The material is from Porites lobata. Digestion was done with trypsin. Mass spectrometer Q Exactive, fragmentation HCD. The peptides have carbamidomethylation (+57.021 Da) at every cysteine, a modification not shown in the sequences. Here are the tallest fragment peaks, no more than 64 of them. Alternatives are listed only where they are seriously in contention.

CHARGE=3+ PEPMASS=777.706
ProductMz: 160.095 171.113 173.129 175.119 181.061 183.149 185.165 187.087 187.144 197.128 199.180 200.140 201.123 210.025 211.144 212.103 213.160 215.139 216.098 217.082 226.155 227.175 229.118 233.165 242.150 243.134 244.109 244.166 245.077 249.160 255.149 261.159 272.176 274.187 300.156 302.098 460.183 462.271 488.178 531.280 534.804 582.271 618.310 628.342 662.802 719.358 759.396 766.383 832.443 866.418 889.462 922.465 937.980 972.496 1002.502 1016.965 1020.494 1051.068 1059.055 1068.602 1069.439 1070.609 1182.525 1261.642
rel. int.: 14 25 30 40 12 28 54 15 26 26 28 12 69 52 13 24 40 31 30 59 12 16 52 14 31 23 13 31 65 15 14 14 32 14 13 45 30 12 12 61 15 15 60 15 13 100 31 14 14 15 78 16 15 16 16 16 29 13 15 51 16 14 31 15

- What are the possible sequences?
  1. DEGWLAEHMLIM(ox)GLTSPTGEK (strong, 95%)

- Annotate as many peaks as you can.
  719.358 -> y7 | 889.462 -> y9 | 245.077 -> b2 | 531.280 -> y5 | 618.310 -> y6 | 217.082 -> a2 | 302.098 -> b3 | 1182.525 -> b10 | 460.183 -> a4 | 972.496 -> y10-CH4SO | 922.465 -> y17++ | 1069.439 -> b9 | 832.443 -> y8 | 488.178 -> b4

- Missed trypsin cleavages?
  None.

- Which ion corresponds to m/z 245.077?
  mz=245.077; ion=b2; description=the first 2 residues (DE), charge 1+